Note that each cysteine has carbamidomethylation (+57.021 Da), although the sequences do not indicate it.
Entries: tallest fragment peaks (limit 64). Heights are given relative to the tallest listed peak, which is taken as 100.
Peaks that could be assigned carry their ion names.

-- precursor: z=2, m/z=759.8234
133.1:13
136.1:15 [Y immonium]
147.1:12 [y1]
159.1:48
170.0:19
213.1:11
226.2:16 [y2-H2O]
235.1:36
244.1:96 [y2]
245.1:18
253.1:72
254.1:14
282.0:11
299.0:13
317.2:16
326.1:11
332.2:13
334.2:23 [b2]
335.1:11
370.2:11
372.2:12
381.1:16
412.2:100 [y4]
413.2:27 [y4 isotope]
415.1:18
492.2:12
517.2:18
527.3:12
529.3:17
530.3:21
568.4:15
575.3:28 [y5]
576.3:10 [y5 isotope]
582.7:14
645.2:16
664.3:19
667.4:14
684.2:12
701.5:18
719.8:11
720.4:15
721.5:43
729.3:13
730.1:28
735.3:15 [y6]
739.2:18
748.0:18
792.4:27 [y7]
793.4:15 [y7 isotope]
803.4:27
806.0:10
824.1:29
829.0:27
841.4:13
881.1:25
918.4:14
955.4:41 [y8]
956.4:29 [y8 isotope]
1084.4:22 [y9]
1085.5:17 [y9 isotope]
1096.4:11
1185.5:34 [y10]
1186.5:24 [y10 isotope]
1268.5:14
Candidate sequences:
#1 WM[+15.9949]TEYGCYPAPK	firm
Formula: C69H95N15O20S2 | Theoretical neutral mass: 1517.6319 Da | Error: +0.2 ppm | Share of listed intensity explained: 39% | Measured neutral mass: 1517.632 Da

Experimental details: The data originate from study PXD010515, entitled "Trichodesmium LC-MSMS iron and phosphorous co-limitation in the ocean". The biological material was derived from Trichodesmium erythraeum IMS101. Proteins were proteolysed with trypsin. Analysis was carried out on Orbitrap Fusion. The fragment scans are low resolution (about ±0.5 m/z).